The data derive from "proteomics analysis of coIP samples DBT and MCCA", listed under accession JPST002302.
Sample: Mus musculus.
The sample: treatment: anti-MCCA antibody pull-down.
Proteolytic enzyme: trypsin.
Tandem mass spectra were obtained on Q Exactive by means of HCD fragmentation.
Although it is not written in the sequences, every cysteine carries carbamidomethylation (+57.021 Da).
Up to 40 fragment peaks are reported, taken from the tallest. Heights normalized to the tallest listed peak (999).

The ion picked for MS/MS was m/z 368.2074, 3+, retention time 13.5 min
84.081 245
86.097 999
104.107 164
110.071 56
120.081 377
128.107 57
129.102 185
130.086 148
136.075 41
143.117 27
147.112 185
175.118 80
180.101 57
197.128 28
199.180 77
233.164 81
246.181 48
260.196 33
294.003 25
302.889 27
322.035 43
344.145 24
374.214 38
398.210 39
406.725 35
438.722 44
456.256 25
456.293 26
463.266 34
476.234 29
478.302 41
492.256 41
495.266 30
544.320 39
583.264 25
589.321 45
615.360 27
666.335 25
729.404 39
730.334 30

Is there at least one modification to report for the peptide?
Yes. To report: oxidation on M3.

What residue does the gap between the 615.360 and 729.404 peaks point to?
The match is asparagine (N): gap 114.044, residue mass 114.043.

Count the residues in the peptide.
The peptide has 9 residues.

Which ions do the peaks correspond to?
immonium L/I (86.10), immonium F (120.08), immonium K-NH3 (84.08), y1 (147.11), y1-H2O (129.10), y1-NH3 (130.09), a2 (199.18), immonium H (110.07), y7^2 (438.72), y4 (478.30), y6 (729.40), b3 (374.21), y7-CH4SO^2 (406.73), y8-CH4SO^2 (463.27), y2 (260.20), y8^2 (495.27), y5 (615.36)

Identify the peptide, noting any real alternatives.
LLM[Oxidation]NHAFIK
ID confidence: 0.99
Not ruled out: none in contention

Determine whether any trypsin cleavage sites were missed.
Count: 0.